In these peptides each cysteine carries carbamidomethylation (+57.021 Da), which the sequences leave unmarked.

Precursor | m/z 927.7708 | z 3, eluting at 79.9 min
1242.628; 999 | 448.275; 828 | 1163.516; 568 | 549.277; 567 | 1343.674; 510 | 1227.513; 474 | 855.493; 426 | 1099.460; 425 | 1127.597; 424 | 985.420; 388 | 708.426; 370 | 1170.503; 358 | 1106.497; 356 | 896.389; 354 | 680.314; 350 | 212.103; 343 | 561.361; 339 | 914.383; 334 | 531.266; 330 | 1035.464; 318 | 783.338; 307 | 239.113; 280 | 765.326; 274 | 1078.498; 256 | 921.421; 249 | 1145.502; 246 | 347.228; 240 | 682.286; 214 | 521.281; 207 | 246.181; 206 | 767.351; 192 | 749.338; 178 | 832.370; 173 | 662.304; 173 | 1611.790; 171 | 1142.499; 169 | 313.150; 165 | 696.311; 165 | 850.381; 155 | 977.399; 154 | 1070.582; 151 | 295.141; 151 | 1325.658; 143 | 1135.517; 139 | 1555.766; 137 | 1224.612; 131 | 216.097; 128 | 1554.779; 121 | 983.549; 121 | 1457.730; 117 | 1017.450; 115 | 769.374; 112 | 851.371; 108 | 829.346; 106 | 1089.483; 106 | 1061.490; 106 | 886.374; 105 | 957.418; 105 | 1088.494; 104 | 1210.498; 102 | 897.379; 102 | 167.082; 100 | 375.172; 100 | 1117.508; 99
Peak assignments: {"246.18": "y2", "347.23": "y3", "448.28": "y4", "561.36": "y5", "708.43": "y6", "855.49": "y7", "983.55": "y8", "1070.58": "y9", "1127.60": "y10", "1242.63": "y11", "1343.67": "y12", "1457.73": "y13", "1554.78": "y14", "1611.79": "y15", "239.11": "b2", "549.28": "b6", "680.31": "b7", "767.35": "b8", "914.38": "b9", "985.42": "b10", "1099.46": "b11", "1170.50": "b12", "1227.51": "b13", "1224.61": "y11-H2O", "1325.66": "y12-H2O", "769.37": "y14-NH3^2", "375.17": "b4-H2O", "531.27": "b6-H2O", "662.30": "b7-H2O", "749.34": "b8-H2O", "850.38": "b9-CH4SO", "921.42": "b10-CH4SO", "1035.46": "b11-CH4SO", "1106.50": "b12-CH4SO", "1163.52": "b13-CH4SO", "1210.50": "b13-NH3", "521.28": "a6", "957.42": "a10", "1142.50": "a12", "212.10": "internal-PN", "216.10": "internal-NT", "295.14": "internal-FF", "313.15": "internal-PNT"}
Candidate sequences:
1. HTGPGVMSM[+15.9949]ANAGPNTN[+0.9840]GSQFFITTVK, 90%
2. HTGPGVM[+15.9949]SMANAGPNTN[+0.9840]GSQFFITTVK, 10%
Elemental formula: C119H185N33O40S2 | Intensity explained: 78% | Source protein: Peptidyl-prolyl cis-trans isomerase (g.10035, A0A1B6G2X9) | Observed mass: 2780.291 Da | Stretches of unproven order: H1-T2, G3-V6, V26-K27

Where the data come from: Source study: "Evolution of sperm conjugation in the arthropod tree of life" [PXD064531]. The sample: organism: Cuerna striata; material: spermatostyles (pooled from several males); extract: SDS-PAGE gel slice, in-gel tryptic digest; fraction: gel slice 4. Protein digestion was performed with trypsin. Source instrument: Orbitrap Fusion Lumos.